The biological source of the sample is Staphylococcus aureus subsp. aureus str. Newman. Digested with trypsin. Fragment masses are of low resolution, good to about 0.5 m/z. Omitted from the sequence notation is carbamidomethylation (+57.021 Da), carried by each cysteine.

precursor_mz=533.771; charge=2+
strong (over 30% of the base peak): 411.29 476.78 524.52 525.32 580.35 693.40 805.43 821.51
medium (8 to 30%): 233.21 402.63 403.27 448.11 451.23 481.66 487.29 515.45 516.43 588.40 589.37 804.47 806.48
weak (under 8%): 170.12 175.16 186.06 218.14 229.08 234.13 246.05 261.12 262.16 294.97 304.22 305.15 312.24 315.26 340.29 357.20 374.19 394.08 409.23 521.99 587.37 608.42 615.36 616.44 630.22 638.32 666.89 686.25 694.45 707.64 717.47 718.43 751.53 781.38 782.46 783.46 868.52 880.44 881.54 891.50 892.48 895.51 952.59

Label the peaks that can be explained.
175.16 y1 +R, 304.22 y2 +E, 451.23 y3 +F, 580.35 y4 +E, 693.40 y5 +L, 821.51 y6 +K, 411.29 y6²⁺, 952.59 y7 +M, 476.78 y7²⁺, 246.05 b2 +NM, 374.19 b3 +K, 487.29 b4 +L, 616.44 b5 +E, 892.48 b7 +FE, 804.47 y6-NH3, 229.08 b2-NH3, 357.20 b3-NH3, 218.14 a2, 588.40 a5, 524.52 precursor-H2O²⁺, 694.45 y5 13C

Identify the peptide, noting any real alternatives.
NMKLEFER 0.99

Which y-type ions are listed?
y1, y2, y3, y4, y5, y6 and y7.

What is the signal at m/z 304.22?
The ion y2 gives the peak at m/z 304.22; it corresponds to the last 2 residues (ER), charge 1+.

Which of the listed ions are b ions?
b2, b3, b4, b5 and b7.

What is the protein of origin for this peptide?
Aconitate hydratase A (acnA, P63433), residues 145 to 152.